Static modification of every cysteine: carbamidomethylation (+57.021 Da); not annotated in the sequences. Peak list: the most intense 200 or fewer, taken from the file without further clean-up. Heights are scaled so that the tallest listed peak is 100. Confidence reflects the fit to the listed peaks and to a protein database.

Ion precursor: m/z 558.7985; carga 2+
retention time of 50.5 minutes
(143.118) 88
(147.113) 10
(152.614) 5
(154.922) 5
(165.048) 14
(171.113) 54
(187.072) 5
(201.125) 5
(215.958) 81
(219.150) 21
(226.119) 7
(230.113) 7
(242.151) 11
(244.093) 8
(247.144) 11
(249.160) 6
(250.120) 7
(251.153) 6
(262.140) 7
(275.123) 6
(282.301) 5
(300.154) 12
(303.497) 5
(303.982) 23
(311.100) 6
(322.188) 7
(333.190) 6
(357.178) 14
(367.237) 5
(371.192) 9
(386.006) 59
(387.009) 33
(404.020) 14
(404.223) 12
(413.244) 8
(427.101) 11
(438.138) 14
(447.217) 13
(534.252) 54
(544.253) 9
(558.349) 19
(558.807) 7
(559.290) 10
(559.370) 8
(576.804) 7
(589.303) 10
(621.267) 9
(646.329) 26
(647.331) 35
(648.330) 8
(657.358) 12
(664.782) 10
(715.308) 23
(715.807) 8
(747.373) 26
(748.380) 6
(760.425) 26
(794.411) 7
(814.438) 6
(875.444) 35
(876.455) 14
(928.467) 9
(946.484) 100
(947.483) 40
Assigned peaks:
y1: 147.113
y2: 262.140
y4: 447.217
y5: 534.252
y6: 647.331
y7: 760.425
y8: 875.444
y9: 946.484
b2: 171.113
b3: 242.151
b4: 357.178
y9-H2O: 928.467
a2: 143.118
AD internal: 187.072
LS internal: 201.125
QD internal: 244.093
ADL internal: 300.154
y6+i: 648.330
y8+i: 876.455
y9+i: 947.483
Matches: {"AVADLLSGQDK": "99%"}
Mods: none; Calculated mass: 1115.5823 Da; Mass error: +0.2 ppm; Share of listed intensity explained: 48%; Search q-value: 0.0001; Protein's organism: Danio rerio; Order taken from the database: A1-V2, G8-Q9

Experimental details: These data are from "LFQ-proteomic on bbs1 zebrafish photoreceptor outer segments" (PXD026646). The sample was obtained from Danio rerio. Conditions of this sample: material: photoreceptor outer segments (retina); genotype: bbs1 knockout; time: adult, 5 months; extract: sucrose gradient enriched outer segments. Proteins were proteolysed with trypsin. Acquired on Q Exactive HF with HCD.